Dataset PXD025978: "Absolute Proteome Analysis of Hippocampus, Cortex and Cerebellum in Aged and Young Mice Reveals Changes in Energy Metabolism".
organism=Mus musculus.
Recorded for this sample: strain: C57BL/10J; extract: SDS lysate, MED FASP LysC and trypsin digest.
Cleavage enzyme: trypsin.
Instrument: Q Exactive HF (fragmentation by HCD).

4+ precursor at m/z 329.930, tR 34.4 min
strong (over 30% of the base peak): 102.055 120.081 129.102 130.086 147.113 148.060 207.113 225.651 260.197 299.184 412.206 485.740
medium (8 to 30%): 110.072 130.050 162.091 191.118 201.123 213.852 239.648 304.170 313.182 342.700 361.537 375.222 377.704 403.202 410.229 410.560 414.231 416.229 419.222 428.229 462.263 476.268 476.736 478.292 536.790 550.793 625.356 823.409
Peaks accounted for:
147.11: y1
260.20: y2
375.22: y3
476.27: y4
428.23: y7(2+)
361.54: y9(3+)
410.56: y10(3+)
129.10: y1-H2O
130.09: y1-NH3
419.22: y7-H2O(2+)
823.41: b7-H2O
412.21: b7-H2O(2+)
207.11: a2
478.29: int(ARIH)
102.06: immonium E
110.07: immonium H
120.08: immonium F
Proposed sequence: SFARIHETN[Deamidated]LK
Chance of being right: 99%
Elemental formula: C58H93N17O18
Calculated mass: 1315.6884 Da
Explained intensity: 63%
Backbone bonds with an ion: 7 of 10
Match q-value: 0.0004
Taxon: Mus musculus
Order not shown by the fragments: A3-R4, I5-E7